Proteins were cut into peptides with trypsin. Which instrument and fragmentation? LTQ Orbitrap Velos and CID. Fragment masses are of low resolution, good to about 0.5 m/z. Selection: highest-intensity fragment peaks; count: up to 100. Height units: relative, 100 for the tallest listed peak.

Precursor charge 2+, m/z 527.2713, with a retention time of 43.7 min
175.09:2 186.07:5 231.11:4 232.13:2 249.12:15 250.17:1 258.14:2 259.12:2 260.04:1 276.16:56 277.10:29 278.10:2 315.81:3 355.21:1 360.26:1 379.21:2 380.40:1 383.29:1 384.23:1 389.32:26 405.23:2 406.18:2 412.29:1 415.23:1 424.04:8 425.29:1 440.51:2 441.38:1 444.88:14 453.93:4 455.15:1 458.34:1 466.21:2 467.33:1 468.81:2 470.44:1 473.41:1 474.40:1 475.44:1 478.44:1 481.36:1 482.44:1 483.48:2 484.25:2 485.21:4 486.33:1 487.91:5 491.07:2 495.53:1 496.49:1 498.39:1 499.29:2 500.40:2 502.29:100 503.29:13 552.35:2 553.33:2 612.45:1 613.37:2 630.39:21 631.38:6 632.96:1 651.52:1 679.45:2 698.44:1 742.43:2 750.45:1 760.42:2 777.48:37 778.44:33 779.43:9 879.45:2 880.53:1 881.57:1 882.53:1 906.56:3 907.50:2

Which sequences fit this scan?
FEFKPETR
Reliability: 99%
Not ruled out: -

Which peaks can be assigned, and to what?
249.12 = a2; 258.14 = y2-18; 276.16 = y2; 277.10 = b2; 315.81 = y5^2; 389.32 = y6^2; 405.23 = y3; 444.88 = y7-18^2; 453.93 = y7^2; 484.25 = y4-18; 485.21 = y4-17; 486.33 = y4-17+i; 502.29 = y4; 503.29 = y4+i; 630.39 = y5; 777.48 = y6; 906.56 = y7; 907.50 = y7+i

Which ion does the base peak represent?
The peak at m/z 502.29 is the ion y4, which here means the last 4 residues (PETR), charge 1+.

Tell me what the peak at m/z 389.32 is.
At m/z 389.32: y6^2, corresponding to the last 6 residues (FKPETR), charge 2+.